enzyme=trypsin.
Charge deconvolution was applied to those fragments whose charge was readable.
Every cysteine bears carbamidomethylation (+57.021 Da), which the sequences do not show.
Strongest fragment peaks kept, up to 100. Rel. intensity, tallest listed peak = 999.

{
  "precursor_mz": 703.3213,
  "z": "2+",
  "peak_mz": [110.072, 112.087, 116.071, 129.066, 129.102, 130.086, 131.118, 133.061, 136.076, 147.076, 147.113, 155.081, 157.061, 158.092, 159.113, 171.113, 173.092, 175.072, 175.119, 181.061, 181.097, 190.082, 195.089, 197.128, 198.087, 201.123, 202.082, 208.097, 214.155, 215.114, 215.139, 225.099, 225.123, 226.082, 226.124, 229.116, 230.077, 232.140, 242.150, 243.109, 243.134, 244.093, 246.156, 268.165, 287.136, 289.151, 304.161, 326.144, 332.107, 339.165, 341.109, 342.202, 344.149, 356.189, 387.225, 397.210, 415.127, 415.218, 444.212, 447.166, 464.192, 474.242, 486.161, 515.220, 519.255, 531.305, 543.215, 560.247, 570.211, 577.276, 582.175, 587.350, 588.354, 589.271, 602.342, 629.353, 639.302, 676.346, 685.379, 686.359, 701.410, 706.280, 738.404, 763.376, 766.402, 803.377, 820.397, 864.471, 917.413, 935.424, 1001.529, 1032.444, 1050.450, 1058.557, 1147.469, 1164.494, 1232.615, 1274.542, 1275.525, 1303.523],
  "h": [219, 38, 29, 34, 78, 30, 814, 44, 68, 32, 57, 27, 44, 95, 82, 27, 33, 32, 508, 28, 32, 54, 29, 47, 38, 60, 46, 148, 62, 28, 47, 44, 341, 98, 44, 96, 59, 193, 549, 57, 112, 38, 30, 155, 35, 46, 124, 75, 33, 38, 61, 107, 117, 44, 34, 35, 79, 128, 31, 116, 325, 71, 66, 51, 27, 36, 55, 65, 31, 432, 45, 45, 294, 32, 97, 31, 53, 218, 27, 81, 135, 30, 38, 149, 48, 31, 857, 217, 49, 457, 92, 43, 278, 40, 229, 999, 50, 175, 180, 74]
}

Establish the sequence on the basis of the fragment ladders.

The precursor m/z of 703.3213 at charge 2+ translates to a neutral mass of 1404.628 Da.

y series, read from the C-terminus, beginning at water plus a proton (19.018):
y1 175.119: +156.101 = R
y2 304.161: +129.042 = E
y3 464.192: +160.031 = C(+57.02)
y4 577.276: +113.084 = L/I
y5 676.346: +99.070 = V
y6 763.376: +87.030 = S
y7 820.397: +57.021 = G
y8 935.424: +115.027 = D
y9 1050.450: +115.026 = D
y10 1164.494: +114.044 = N
The last y ion falls 241.14 short of MH+, which corresponds to a gap consistent with L/I + Q

The b series goes from the N-terminus, and its starting value is a proton (1.007):
b2 242.150: +241.143 = a gap consistent with L/I + Q
b3 356.189: +114.039 = N

That gives [241.143]NDDGSVLCER; these steps do not settle the rest. Any L could be I.

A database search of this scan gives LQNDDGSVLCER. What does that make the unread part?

The gap of 241.143 is LQ, calculated 241.143.
Calculated mass 1404.630 Da; observed 1404.628 Da.

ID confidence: 99%
Peak labels:
1164.494,y10
820.397,y7
242.150,b2
175.119,y1
935.424,y8
577.276,y4
225.123,b2-17
464.192,y3
1050.450,y9
1147.469,y10-17
676.346,y5
1275.525,y11-17
1274.542,y11-18
763.376,y6
304.161,y2
447.166,y3-17
158.092,y1-17
560.247,y4-17
214.155,a2
230.077,internal ND
243.109,internal QN
917.413,y8-18
202.082,internal ND-28
226.124,b2-17 13C
356.189,b3
1032.444,y9-18
339.165,b3-17
112.087,imm(R-17)
287.136,y2-17
803.377,y7-17
215.114,internal QN-28